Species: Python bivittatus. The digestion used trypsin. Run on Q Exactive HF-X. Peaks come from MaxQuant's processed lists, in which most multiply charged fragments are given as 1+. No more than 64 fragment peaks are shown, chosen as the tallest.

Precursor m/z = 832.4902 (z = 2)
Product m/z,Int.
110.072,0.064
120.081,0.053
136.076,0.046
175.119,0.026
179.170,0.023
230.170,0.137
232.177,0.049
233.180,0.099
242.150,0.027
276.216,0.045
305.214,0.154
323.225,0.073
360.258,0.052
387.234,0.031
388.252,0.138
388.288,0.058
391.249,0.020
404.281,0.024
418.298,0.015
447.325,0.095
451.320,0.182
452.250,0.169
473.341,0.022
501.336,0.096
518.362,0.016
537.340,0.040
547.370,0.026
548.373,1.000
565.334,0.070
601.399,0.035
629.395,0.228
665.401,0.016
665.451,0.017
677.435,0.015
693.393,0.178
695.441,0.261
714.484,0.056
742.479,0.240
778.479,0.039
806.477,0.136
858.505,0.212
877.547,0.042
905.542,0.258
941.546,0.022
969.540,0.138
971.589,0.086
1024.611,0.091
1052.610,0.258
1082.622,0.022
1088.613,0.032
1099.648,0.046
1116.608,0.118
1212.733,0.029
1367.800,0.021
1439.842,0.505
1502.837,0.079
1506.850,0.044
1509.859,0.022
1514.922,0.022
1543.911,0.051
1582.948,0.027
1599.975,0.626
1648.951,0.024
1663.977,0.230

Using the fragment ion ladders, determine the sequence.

For the precursor at m/z 832.4902 in charge state 2+, the neutral mass is 1662.966 Da.

y series, C-terminal end first, starting from the mass of water plus a proton (19.018):
y1 451.320: +432.302 = K(+304.21)
y2 548.373: +97.053 = P
y3 695.441: +147.068 = F
y4 858.505: +163.064 = Y
y5 971.589: +113.084 = L/I
y6 1099.648: +128.059 = Q
y7 1212.733: +113.085 = L/I
End of the y ladder to MH+: 451.24 = M(+15.99) with the terminal +304.21

b series, read from the N-terminus, beginning at a proton (1.007):
b1 452.250: +451.243 = M(+15.99) with the terminal +304.21
b2 565.334: +113.084 = L/I
b3 693.393: +128.059 = Q
b4 806.477: +113.084 = L/I
b5 969.540: +163.063 = Y
b6 1116.608: +147.068 = F
From the last b ion to the whole peptide (MH+ - H2O): 529.35 = possibly K(+304.21) + P

It matches [TMTpro]-M[Oxidation]IQIYFPK[TMTpro], which is 1662.966 Da by calculation. These steps cannot tell L from I.

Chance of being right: 99%
Peak assignments: [(120.08, "imm F"), (136.08, "imm Y"), (305.21, "tag ion"), (451.32, "y1"), (452.25, "b1"), (501.34, "b2-64"), (537.34, "a2"), (548.37, "y2"), (565.33, "b2"), (629.40, "b3-64"), (665.40, "a3"), (677.44, "y3-18"), (693.39, "b3"), (695.44, "y3"), (742.48, "b4-64"), (778.48, "a4"), (806.48, "b4"), (858.51, "y4"), (905.54, "b5-64"), (941.55, "a5"), (969.54, "b5"), (971.59, "y5"), (1052.61, "b6-64"), (1082.62, "y6-17"), (1088.61, "a6"), (1099.65, "y6"), (1116.61, "b6"), (1212.73, "y7"), (1663.98, "p")]